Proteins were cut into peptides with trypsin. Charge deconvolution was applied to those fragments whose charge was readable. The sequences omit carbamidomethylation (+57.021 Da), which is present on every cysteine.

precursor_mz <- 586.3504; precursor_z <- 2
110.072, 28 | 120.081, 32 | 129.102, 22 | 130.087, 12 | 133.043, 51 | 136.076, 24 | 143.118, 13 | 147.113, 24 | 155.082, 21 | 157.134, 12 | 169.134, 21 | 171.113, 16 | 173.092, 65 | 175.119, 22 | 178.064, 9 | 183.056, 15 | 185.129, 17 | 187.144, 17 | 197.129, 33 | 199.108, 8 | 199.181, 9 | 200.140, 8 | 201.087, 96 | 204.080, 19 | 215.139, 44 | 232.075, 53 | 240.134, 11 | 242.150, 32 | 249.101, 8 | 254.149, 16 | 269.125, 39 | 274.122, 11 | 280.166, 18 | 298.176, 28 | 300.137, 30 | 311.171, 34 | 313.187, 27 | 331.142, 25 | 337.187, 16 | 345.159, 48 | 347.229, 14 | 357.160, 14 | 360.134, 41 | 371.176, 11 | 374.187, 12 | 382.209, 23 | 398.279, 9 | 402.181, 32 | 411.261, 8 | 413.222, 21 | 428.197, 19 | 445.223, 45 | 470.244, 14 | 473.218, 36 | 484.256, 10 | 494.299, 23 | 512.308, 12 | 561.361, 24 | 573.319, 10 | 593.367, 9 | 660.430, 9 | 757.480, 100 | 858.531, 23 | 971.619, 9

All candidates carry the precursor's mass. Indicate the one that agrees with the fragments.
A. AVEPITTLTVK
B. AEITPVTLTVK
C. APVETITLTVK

The answer is B, AEITPVTLTVK. b and y ions matched to peaks: 4 for A, 8 for B and 3 for C.

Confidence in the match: 99%
Annotated peaks:
y1 +K: 147.11
y3 +TV: 347.23
y5 +TL: 561.36
y6 +V: 660.43
y7 +P: 757.48
y8 +T: 858.53
y9 +I: 971.62
b2 +AE: 201.09
y1-H2O: 129.10
y1-NH3: 130.09
a2: 173.09
internal TPV-H2O: 280.17
internal TPV: 298.18
internal ITPV: 411.26
internal PVTLT: 512.31